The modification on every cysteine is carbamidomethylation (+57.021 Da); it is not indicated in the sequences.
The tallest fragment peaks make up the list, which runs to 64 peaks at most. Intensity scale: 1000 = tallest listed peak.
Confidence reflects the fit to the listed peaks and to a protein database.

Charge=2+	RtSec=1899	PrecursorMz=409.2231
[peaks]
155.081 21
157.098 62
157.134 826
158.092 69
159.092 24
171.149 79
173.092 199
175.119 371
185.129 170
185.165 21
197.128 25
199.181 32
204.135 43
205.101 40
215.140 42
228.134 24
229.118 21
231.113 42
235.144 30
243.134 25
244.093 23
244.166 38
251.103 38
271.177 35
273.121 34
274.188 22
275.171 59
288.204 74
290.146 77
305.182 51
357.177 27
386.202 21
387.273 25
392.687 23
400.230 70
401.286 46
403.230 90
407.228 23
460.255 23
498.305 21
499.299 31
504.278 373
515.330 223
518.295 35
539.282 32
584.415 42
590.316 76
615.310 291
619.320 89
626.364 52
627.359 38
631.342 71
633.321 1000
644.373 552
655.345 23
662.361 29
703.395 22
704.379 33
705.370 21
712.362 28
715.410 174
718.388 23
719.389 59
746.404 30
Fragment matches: 175.119 y1, 290.146 y2, 403.230 y3, 504.278 y4, 633.321 y5, 746.404 y6, 185.129 b2, 158.092 y1-NH3, 273.121 y2-NH3, 386.202 y3-NH3, 615.310 y5-H2O, 157.134 a2, 197.128 internal TL-H2O, 215.140 internal TL, 229.118 internal LD, 243.134 internal IE
Proposed sequence: AIETLDR
Chance of being right: 99%
Modifications: none
Calculated monoisotopic mass: 816.4341 Da
Matched intensity: 55%
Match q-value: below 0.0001
Protein match: Phosphoribosylamine--glycine ligase (purD, O66949)
Residues: 162-168
Species: Aquifex aeolicus
Observed mass: 816.432 Da
Likely interfering peptide: TAENLIR, 2+, precursor 408.73. Ions: 173.092 b2, 288.204 y2, 401.286 y3, 515.330 y4, 644.373 y5, 715.410 y6

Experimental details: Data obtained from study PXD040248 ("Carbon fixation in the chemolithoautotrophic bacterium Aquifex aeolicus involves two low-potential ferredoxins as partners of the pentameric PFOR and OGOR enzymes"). The biological source of the sample is Aquifex aeolicus. Cells lysed, total soluble and membrane proteins solubilised in 5% SDS, trypsin digested on S-Trap micro columns; nano-LC C18 (EASY-spray) on Q Exactive Plus, top-10 data-dependent acquisition, Proteome Discoverer/Sequest search. Digestion enzyme: trypsin. Fragmented by HCD.